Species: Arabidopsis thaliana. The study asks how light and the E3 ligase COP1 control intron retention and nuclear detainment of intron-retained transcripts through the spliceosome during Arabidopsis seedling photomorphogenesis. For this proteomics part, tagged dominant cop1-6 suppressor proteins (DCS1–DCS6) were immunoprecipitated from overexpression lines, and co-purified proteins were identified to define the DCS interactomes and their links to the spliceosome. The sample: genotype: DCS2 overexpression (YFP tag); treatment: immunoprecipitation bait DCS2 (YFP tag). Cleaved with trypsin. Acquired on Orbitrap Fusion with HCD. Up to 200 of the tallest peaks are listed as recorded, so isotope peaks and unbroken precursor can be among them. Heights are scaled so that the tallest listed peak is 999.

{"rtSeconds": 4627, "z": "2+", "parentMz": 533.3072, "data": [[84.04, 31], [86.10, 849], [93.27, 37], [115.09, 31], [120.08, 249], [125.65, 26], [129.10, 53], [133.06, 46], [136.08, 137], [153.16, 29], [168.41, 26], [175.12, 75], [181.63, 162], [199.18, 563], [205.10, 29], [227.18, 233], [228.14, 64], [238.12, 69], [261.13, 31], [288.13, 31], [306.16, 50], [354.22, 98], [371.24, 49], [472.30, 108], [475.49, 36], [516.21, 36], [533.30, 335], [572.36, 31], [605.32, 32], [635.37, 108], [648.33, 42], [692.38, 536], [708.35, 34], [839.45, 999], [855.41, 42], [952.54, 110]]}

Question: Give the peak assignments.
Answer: 839.45 (y7); 86.10 (L/I immonium); 199.18 (a2); 692.38 (y6); 120.08 (F immonium); 227.18 (b2); 136.08 (Y immonium); 952.54 (y8); 635.37 (y5); 472.30 (y4); 354.22 (y3-NH3); 175.12 (y1); 228.14 (y4-NH3++); 371.24 (y3); 205.10 (internal-FG)

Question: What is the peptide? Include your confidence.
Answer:
1. ILFGYTPVR	almost certain, 99%

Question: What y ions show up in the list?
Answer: y1, y3, y4, y5, y6, y7 and y8.

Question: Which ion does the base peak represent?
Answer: m/z 839.45 corresponds to y7, i.e. the last 7 residues (FGYTPVR), charge 1+.

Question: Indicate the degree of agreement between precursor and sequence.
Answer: We calculate m/z 533.3082, so the error is -1.9 ppm.